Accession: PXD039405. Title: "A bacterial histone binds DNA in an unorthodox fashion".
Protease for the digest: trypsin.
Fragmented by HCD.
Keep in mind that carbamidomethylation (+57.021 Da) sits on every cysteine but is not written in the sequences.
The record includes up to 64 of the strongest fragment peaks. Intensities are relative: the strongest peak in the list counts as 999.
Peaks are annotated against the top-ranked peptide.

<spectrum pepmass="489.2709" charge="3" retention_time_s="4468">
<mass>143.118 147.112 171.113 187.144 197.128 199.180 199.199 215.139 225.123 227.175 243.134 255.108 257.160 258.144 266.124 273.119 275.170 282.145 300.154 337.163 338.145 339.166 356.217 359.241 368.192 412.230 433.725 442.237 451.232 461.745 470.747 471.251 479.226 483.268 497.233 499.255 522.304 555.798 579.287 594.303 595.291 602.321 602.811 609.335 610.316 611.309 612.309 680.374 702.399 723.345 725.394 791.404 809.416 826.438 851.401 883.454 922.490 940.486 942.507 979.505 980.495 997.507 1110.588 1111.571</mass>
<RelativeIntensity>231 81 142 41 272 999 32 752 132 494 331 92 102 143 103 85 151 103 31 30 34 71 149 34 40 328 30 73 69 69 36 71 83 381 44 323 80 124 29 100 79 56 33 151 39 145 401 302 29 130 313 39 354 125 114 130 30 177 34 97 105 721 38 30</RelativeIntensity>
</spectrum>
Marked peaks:
- internal IG-CO, 143.12
- y1, 147.11
- internal IG, 171.11
- internal TL-CO, 187.14
- internal TL-H2O, 197.13
- a2, 199.18
- internal TL, 215.14
- internal LE-H2O, 225.12
- b2, 227.18
- internal LE, 243.13
- y2-H2O, 257.16
- y2-NH3, 258.14
- internal HQ, 266.12
- internal GGGT, 273.12
- y2, 275.17
- internal EIG-H2O, 282.15
- internal EIG, 300.15
- internal AHQ, 337.16
- internal EAH, 338.15
- b3, 356.22
- y3, 412.23
- y8-NH3(2+), 433.73
- y8(2+), 442.24
- internal LEAH, 451.23
- y9-H2O(2+), 461.75
- y9(2+), 470.75
- y4, 483.27
- y10(2+), 499.26
- y11(2+), 555.80
- y5-H2O, 594.30
- y12-H2O(2+), 611.31
- y5, 612.31
- y6, 725.39
- y7-NH3, 809.42
- y7, 826.44
- y8, 883.45
- y9, 940.49
- y10-H2O, 979.51
- y10, 997.51
- y11, 1110.59
Proposed sequence: LLEIGGGTLEAHQK - 70%; or LLEIGGGTIEAHQK - 25%
These differ only by I and L, which have the same mass.